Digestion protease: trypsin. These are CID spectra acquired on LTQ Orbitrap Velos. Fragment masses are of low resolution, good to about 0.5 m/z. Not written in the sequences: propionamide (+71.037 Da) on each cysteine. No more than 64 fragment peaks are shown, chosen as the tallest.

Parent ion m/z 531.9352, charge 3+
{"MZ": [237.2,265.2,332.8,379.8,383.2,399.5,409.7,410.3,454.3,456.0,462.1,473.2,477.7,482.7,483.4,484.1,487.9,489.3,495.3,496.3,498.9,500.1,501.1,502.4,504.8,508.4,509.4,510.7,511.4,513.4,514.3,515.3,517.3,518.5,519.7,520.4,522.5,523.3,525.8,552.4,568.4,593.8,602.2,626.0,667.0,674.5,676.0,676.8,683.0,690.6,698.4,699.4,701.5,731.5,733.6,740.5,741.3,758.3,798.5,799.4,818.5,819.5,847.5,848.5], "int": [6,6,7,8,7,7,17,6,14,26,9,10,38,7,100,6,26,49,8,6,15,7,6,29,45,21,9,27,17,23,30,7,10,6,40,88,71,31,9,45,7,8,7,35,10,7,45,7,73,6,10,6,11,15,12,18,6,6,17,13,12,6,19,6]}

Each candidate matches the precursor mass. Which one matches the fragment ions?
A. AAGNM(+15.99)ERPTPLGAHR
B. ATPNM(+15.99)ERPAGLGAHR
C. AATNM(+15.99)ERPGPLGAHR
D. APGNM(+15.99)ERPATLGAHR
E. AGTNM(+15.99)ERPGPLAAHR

It is E, AGTNM(+15.99)ERPGPLAAHR. Looking at matched b and y ions, we get 3 for A, 1 for B, 3 for C, 2 for D and 11 for E.

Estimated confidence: almost certain, 99%
Fragment annotation: y6^2+ (332.8); b7-H2O^2+ (379.8); y3 (383.2); y8^2+ (409.7); y4 (454.3); b5-H2O (473.2); y9^2+ (487.9); y13^3+ (489.3); y14^3+ (508.4); b10^2+ (514.3); y10^2+ (552.4); b6-H2O (602.2); y11^2+ (626.0); y12^2+ (683.0); b14-H2O^2+ (701.5); y13^2+ (733.6); b7-H2O (758.3); y8 (818.5); y8 iso1 (819.5)